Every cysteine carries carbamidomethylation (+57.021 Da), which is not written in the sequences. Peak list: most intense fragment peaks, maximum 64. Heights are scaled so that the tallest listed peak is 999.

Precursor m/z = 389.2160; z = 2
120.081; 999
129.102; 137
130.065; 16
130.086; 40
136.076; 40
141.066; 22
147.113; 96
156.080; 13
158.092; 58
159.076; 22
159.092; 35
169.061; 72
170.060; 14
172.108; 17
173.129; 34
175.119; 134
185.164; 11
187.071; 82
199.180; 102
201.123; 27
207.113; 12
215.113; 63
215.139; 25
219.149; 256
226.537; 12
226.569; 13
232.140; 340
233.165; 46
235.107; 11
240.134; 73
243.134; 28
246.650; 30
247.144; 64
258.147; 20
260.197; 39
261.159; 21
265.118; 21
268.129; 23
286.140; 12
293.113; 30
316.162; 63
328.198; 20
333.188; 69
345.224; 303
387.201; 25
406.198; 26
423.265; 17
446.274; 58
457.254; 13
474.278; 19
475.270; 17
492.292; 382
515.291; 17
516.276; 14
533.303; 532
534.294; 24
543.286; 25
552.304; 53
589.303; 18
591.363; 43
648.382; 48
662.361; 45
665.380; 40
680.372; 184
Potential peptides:
* EGVFLGR: 99%
Theoretical neutral mass: 776.4181 Da; Mass error: -0.8 ppm; Share of listed intensity explained: 60%; Bonds covered: 6 of 6; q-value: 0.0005
Explained peaks: 120.081 is imm. F, 158.092 is y1-NH3+, 159.076 is a2+, 169.061 is b2-H2O+, 175.119 is y1+, 187.071 is b2+, 215.113 is y2-NH3+, 219.149 is internal VF-CO, 232.140 is y2+, 233.165 is internal FL-CO, 246.650 is y4++, 247.144 is internal VF, 258.147 is a3+, 261.159 is internal FL, 268.129 is b3-H2O+, 286.140 is b3+, 328.198 is y3-NH3+, 345.224 is y3+, 474.278 is y4-H2O+, 475.270 is y4-NH3+, 492.292 is y4+, 591.363 is y5+, 648.382 is y6+

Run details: Taxon: Fervidobacterium pennivorans DSM 9078. The sample: strain: DSM 9078; genome: CP003260. Digestion of the proteins employed trypsin. Run on Orbitrap Exploris 480.